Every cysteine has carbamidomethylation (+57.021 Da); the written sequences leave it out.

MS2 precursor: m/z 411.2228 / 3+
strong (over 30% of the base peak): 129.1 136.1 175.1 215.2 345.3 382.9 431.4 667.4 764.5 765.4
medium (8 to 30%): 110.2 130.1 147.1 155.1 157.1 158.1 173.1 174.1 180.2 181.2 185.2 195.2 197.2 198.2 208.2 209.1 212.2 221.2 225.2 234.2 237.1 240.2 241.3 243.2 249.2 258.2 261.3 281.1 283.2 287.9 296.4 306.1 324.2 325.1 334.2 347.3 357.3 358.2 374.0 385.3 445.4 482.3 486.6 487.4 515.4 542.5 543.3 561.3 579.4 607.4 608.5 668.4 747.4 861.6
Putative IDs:
  LEQPPGQHGIR	99%
Formula: C53H86N18O16
Monoisotopic mass: 1230.6469 Da
Error: -0.3 ppm
Intensity explained: 44%
Assigned peaks: 110.2 immonium H; 157.1 y1-H2O; 175.1 y1; 215.2 a2; 225.2 b2-H2O; 243.2 b2; 283.2 b5^2; 334.2 y6^2; 345.3 y3; 382.9 y7^2; 431.4 y8^2; 482.3 y4; 667.4 y6; 668.4 y6 isotope; 764.5 y7; 765.4 y7 isotope; 861.6 y8

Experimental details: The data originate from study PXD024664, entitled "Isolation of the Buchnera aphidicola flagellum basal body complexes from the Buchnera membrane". Sample species: Buchnera aphidicola str. APS (Acyrthosiphon pisum). The sample: strain: APS (symbiont of Acyrthosiphon pisum); material: Buchnera cells isolated from pea aphids; host: Acyrthosiphon pisum line LSR1, 4th instar. The protease here was trypsin. Recorded on Orbitrap Fusion. Expect fragment mass errors of up to 0.5 m/z.